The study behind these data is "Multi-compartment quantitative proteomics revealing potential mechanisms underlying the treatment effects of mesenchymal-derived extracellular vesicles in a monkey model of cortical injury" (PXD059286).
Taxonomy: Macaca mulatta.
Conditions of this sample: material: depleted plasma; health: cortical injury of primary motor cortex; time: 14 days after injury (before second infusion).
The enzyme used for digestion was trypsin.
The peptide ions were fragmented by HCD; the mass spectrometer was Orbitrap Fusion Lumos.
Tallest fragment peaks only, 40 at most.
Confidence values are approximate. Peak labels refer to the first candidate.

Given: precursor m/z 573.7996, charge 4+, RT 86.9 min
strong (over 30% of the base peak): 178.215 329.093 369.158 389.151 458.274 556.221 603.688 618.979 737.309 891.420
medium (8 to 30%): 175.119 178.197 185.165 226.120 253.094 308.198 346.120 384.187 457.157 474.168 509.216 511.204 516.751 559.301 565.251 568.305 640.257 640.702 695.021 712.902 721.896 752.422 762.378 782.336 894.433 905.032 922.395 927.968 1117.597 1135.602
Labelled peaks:
  175.119 y1 +R
  509.216 y4 +SC[+57.0215]S
  640.257 y5 +M
  737.309 y6 +P
  369.158 y6(2+)
  752.422 b7
  1135.602 b11
  568.305 b11(2+)
  721.896 b14(2+) +PPL
  762.378 y14-NH3(2+)
  1117.597 b11-H2O
  559.301 b11-H2O(2+)
  712.902 b14-H2O(2+)
  308.198 int PPL
  384.187 int PQGT
Suggested sequence: HLHGPPLPQGTPPLLPMSC[+57.0215]SR
Estimated confidence: fairly high, 90%
Other candidates: n/a
Calculated monoisotopic mass: 2291.1667 Da | Error: +1.1 ppm | Matched intensity: 40% | Bonds covered: 7 of 20 | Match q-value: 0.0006 | Precursor neutral mass: 2291.169 Da